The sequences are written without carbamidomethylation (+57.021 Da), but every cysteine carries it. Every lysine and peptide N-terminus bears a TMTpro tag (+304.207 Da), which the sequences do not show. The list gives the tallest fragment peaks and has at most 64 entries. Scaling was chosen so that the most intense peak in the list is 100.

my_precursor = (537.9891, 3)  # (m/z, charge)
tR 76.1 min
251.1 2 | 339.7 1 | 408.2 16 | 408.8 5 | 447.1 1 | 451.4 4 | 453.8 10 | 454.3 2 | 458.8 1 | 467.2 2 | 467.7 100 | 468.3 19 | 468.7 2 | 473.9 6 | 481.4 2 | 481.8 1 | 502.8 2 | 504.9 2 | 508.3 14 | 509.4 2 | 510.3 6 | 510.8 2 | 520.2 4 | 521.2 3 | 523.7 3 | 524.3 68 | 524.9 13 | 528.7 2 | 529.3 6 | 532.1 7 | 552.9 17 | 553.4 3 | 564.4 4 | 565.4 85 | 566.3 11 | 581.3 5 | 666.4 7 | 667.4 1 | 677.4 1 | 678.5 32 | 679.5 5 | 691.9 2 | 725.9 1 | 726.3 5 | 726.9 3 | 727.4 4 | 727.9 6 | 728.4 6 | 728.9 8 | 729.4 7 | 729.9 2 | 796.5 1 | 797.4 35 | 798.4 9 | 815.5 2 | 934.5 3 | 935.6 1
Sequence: TFLMHLGGK
Confidence in the match: 0.99
Other possibilities: none
Modifications: only the fixed ones | Monoisotopic mass: 1610.9464 Da | Mass error: -0.6 ppm | Cleavages seen: 6 of 8 | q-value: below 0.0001
Fragment assignments:
451.4	y1
508.3	y2
565.4	y3
678.5	y4
815.5	y5
408.2	y5²⁺
473.9	y6²⁺
666.4	b3
797.4	b4
934.5	b5
467.7	b5²⁺
524.3	b6²⁺
552.9	b7²⁺
581.3	b8²⁺
509.4	y2 iso1
566.3	y3 iso1
667.4	b3 iso1
679.5	y4 iso1
798.4	b4 iso1
935.6	b5 iso1

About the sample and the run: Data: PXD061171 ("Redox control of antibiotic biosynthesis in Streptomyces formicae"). Origin (species): Streptomyces formicae. Proteins were cut into peptides with trypsin. Spectra from Orbitrap Eclipse, fragmentation method CID. MS2 resolution: low (0.5 m/z tolerance).